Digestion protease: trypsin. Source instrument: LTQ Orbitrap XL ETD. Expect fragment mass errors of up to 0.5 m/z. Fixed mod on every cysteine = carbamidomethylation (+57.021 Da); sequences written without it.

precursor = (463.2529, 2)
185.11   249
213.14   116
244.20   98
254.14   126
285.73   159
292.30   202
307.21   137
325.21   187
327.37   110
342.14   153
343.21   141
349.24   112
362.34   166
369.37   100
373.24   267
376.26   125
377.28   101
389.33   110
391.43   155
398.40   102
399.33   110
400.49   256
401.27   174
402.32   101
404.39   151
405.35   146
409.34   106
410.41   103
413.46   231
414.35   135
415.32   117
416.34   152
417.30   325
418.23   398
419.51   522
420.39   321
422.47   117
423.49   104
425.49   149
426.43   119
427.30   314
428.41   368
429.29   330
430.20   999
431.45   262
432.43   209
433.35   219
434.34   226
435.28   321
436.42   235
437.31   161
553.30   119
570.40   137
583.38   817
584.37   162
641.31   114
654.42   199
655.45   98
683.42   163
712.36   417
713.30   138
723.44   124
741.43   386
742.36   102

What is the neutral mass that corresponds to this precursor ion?
Multiplying (m/z − 1.00728) by 2 gives a neutral mass of 924.491 Da.

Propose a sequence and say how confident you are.
SPSAPLPEK
Chance of being right: 0.98
Other contenders: none

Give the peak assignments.
- 185.11: b2
- 244.20: a3
- 254.14: b3-H2O
- 292.30: y5^2
- 325.21: b4-H2O
- 373.24: y3
- 553.30: b6
- 583.38: y5
- 584.37: y5 13C
- 654.42: y6
- 655.45: y6 13C
- 723.44: y7-H2O
- 741.43: y7
- 742.36: y7 13C

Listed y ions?
y3, y5, y6 and y7.

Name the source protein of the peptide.
Uncharacterized protein (TCDM_00470, V5BWW0), residues 464 to 472.